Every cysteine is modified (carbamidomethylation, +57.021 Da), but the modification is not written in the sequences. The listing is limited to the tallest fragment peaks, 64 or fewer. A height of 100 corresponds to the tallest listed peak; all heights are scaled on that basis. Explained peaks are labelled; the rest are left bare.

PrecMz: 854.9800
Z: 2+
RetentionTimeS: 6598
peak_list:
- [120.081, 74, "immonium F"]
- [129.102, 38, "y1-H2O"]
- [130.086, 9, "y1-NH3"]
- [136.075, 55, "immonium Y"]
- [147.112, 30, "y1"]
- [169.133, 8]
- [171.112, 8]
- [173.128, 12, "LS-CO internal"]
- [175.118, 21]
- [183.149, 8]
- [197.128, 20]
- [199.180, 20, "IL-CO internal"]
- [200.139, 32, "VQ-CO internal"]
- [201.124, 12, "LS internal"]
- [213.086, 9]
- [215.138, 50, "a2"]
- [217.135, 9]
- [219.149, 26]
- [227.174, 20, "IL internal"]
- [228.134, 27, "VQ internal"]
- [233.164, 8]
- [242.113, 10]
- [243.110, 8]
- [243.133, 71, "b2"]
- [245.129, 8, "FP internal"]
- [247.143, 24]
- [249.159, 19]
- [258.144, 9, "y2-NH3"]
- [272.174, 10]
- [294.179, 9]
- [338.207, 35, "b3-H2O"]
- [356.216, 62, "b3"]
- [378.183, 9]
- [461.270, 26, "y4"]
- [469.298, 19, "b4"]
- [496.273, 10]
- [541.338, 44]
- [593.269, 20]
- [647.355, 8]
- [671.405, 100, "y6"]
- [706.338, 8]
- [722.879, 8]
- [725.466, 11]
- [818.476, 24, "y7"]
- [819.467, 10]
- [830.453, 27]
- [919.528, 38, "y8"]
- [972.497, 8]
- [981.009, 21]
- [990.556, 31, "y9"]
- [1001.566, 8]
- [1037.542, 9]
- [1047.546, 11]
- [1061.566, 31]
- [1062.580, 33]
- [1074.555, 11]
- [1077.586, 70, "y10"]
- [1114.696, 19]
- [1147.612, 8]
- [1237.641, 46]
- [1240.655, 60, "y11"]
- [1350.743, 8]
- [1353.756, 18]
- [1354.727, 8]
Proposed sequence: Q[Deamidated]ILLYSATFPLSVQK
Confidence: 99%
Next best: -
Modifications: deamidation on Q1
Molecular formula: C81H129N17O23
Explained intensity: 61%
Cleavages seen: 10 of 14
Protein's organism: Homo sapiens
Residues the ladder does not order: Q1-I2, P10-L11, S12-Q14

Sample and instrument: The sample was taken from Homo sapiens. The sample: run type: fraction series; strain: HEK293; material: cells; dose: 1 mg peptide; fraction: 06. Peptides were generated by digestion with trypsin. Fragmented using HCD.